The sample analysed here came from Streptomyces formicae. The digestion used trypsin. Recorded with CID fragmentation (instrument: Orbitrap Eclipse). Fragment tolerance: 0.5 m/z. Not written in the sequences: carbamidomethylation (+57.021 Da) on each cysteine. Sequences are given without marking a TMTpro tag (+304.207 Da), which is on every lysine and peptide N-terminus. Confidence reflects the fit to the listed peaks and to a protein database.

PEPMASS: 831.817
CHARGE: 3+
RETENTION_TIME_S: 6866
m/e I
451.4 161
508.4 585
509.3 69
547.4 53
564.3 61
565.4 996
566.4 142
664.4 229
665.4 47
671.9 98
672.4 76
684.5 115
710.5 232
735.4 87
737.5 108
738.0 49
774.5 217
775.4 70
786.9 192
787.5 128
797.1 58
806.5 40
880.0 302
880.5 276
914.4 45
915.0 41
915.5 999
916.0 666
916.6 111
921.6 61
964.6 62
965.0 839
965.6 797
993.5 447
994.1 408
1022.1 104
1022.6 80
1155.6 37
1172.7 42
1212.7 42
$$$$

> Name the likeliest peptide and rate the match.
WIAVPTTVLGMVDAAVGGK (99%)

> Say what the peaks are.
m/z 451.4: y1
m/z 508.4: y2
m/z 509.3: y2 isotope
m/z 547.4: y3-H2O
m/z 565.4: y3
m/z 566.4: y3 isotope
m/z 664.4: y4
m/z 665.4: y4 isotope
m/z 671.9: b10++
m/z 735.4: y5
m/z 737.5: b11++
m/z 774.5: b4
m/z 775.4: b4 isotope
m/z 786.9: b12++
m/z 806.5: y6
m/z 880.0: b14++
m/z 915.5: b15++
m/z 921.6: y7
m/z 965.0: b16++
m/z 993.5: b17++
m/z 1022.1: b18++
m/z 1172.7: b8

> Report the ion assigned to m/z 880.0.
What appears at m/z 880.0 is b14++, namely the first 14 residues (WIAVPTTVLGMVDA), charge 2+.

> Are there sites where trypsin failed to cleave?
None.